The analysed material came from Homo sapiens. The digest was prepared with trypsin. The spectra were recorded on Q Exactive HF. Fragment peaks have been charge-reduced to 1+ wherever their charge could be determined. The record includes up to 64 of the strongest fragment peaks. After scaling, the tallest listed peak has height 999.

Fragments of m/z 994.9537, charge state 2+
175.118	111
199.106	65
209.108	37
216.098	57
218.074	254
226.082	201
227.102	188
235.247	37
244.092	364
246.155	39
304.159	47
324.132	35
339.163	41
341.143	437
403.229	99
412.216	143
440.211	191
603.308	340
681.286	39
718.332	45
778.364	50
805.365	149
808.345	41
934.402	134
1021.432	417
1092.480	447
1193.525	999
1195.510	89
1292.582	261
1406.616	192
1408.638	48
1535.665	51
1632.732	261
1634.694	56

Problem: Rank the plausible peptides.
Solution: ENLPENVTASESDAEVER 99%

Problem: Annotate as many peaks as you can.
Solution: 175.118 [y1], 199.106 [int PE-CO], 216.098 [a2], 226.082 [b2-H2O], 227.102 [int PE], 244.092 [b2], 304.159 [y2], 339.163 [b3-H2O], 341.143 [int PEN], 403.229 [y3], 440.211 [int PENV], 603.308 [y5], 718.332 [y6], 778.364 [b7-H2O], 805.365 [y7], 808.345 [y15-NH3++], 934.402 [y8], 1021.432 [y9], 1092.480 [y10], 1193.525 [y11], 1292.582 [y12], 1406.616 [y13], 1535.665 [y14], 1632.732 [y15]

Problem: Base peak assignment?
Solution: The identity of the m/z 1193.525 peak is y11: the last 11 residues (TASESDAEVER), charge 1+.